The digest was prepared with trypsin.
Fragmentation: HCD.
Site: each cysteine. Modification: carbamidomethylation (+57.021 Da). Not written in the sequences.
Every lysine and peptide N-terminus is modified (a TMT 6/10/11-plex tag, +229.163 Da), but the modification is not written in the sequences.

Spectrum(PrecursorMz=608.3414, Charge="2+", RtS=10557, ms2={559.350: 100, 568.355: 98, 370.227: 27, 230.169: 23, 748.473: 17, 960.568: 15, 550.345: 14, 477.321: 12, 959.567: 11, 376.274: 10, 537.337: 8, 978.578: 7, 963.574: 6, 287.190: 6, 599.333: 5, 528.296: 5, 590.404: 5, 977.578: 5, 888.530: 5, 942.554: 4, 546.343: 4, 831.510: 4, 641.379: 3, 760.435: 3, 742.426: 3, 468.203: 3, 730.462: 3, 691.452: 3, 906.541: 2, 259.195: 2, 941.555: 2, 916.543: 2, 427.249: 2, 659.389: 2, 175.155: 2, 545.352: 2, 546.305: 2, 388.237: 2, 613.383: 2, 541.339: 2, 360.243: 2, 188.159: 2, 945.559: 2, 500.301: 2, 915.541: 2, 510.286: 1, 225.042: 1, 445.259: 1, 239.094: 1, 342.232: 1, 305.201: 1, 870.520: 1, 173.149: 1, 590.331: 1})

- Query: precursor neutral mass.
  Using (m/z − 1.00728) × 2, the mass is 1214.668 Da.

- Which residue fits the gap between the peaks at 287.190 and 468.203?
  They sit 181.013 apart, and that matches threonine (T) with phosphorylation (residue mass 181.014).

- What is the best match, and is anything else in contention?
  GT[Phospho]GTITK [high]

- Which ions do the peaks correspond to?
  230.169 cleaved tag, 259.195 a1, 287.190 b1, 370.227 b2-H3PO4, 376.274 y1, 427.249 b3-H3PO4, 468.203 b2, 477.321 y2, 528.296 b4-H3PO4, 559.350 precursor-H3PO4²⁺, 590.404 y3, 599.333 precursor-H2O²⁺, 641.379 b5-H3PO4, 691.452 y4, 730.462 y5-H2O, 742.426 b6-H3PO4, 748.473 y5, 831.510 y6-H3PO4

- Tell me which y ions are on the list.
  y1, y2, y3, y4 and y5.

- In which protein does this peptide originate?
  Uncharacterized protein (CHLRE_03g200950v5, A8IXN7), residues 98 to 104.